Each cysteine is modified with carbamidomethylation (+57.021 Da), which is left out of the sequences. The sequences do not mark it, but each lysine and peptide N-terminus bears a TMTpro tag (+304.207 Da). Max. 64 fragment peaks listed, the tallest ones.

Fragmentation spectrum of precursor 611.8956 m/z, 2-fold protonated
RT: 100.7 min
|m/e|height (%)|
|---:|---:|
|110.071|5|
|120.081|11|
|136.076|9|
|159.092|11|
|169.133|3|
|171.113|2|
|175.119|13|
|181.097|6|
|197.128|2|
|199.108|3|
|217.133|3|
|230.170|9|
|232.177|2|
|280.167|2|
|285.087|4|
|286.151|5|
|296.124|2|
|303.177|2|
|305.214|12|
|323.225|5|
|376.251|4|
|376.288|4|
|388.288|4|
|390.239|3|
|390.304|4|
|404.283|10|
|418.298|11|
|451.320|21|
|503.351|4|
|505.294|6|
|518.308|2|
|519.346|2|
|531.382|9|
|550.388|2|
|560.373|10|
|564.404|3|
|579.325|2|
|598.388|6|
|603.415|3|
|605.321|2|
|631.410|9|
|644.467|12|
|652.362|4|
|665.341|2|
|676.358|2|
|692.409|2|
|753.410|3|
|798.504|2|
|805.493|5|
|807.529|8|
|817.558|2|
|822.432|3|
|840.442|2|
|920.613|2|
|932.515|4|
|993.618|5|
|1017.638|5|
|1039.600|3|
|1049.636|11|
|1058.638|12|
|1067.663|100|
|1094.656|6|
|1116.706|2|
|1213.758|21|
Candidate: ILLYIQR, probable
Molecular formula: C52[13C]7H100N12[15N]2O13
Matched intensity: 21%
Precursor neutral mass: 1221.777 Da
Labelled peaks: 175.119: y1 | 303.177: y2 | 579.325: y4 | 692.409: y5 | 805.493: y6 | 418.298: b1 | 531.382: b2 | 644.467: b3 | 807.529: b4 | 920.613: b5 | 286.151: y2-17 | 390.304: a1 | 136.076: Y immonium | 305.214: intact tag
Looks chimeric with: VVGAWDPTVPVAEIKPR, 4+, precursor 611.36. Ions: 503.351: b2 | 560.373: b3 | 631.410: b4 | 817.558: y4 | 932.515: b6 | 1017.638: y6 | 1116.706: y7 | 1213.758: y8

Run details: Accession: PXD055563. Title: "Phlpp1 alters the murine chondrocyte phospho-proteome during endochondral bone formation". Organism(s): Mus musculus. Sample details: material: chondrocytes; extract: total protein (unenriched); fraction: 02. Digested with trypsin. Data acquired on Orbitrap Fusion Lumos.